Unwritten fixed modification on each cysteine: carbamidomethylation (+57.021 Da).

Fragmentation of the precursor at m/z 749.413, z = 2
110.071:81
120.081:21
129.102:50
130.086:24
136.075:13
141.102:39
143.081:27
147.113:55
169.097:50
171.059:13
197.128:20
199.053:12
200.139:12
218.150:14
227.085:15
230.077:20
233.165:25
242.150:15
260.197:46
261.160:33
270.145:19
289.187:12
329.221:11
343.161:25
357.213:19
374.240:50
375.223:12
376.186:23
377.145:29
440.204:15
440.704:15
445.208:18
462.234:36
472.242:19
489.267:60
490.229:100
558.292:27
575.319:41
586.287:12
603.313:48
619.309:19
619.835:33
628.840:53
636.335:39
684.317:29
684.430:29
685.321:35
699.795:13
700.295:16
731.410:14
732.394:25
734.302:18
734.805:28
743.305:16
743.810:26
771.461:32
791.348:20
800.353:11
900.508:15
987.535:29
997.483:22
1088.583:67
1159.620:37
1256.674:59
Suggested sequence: AAVPATSESPVLDLK, near certain
Modified residues: none
Calculated monoisotopic mass: 1496.8086 Da
Matched intensity: 33%
Backbone bonds with an ion: 11 of 14
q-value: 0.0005
Organism: Bos taurus
Observed mass: 1496.811 Da
Termini: one end was not made by the enzyme
Assigned peaks:
129.102 → y1-H2O
130.086 → y1-NH3
143.081 → b2
147.113 → y1
242.150 → b3
260.197 → y2
270.145 → internal PAT
357.213 → y3-H2O
375.223 → y3
619.835 → y12-H2O++
628.840 → y12++
684.430 → y6
771.461 → y7
900.508 → y8
987.535 → y9
1088.583 → y10
1159.620 → y11
1256.674 → y12

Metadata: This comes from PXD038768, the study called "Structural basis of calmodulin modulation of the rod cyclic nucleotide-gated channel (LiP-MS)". Species of origin: Bos taurus. Recorded for this sample: material: rod outer segment membranes. The proteins underwent trypsin digestion. For these measurements the instrument was Orbitrap Exploris 480 and fragmentation was done by HCD.